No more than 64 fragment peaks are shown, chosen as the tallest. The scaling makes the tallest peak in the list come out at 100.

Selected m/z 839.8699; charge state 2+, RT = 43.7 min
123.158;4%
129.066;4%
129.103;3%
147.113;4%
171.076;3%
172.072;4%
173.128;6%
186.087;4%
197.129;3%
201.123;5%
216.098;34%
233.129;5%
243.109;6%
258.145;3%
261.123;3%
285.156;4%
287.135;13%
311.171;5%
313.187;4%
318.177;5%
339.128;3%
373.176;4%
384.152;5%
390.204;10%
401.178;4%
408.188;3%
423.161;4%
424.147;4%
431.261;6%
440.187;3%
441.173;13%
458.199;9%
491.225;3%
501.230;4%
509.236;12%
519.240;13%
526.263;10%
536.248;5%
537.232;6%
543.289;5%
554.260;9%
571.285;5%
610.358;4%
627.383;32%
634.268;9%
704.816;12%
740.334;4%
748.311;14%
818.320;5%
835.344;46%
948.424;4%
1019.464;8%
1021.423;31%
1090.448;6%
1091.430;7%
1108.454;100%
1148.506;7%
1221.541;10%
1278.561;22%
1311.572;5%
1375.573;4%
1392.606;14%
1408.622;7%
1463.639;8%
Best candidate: TNANGISWSNDENEK
Posterior probability: 0.99
Calculated monoisotopic mass: 1677.7231 Da
Matched intensity: 68%
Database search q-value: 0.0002
Protein: Uncharacterized protein (PBR_1494, D8DTR0)
Protein positions: 207-221
Order taken from the database: T1-N2, E12-E14
Ions assigned:
129.10	y1-H2O
147.11	y1
172.07	internal-NG
186.09	internal-NA
216.10	b2
243.11	internal-ANG
258.15	y2-H2O
285.16	internal-NGI
287.14	b3
373.18	y3-NH3
384.15	b4-NH3
401.18	b4
440.19	b5-H2O
441.17	b5-NH3
458.20	b5
501.23	y4-H2O
519.24	y4
543.29	a6
554.26	b6-NH3
571.29	b6
634.27	y5
748.31	y6
818.32	y7-NH3
835.34	y7
1021.42	y8
1090.45	y9-H2O
1091.43	y9-NH3
1108.45	y9
1221.54	y10
1278.56	y11
1375.57	y12-NH3
1392.61	y12
1463.64	y13
Another precursor seems to contribute: SIAPYEAEEQNAETK, charge 2, m/z 840.39; its peaks: b2 201.12, y8 948.42, y9 1019.46, y10 1148.51, y11 1311.57, y12 1408.62

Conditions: In terms of species, the sample is from Segatella baroniae B14. Sample details: strain: B14; material: cells; medium: M2-B. The digestion used trypsin. Measured on Q Exactive HF (HCD).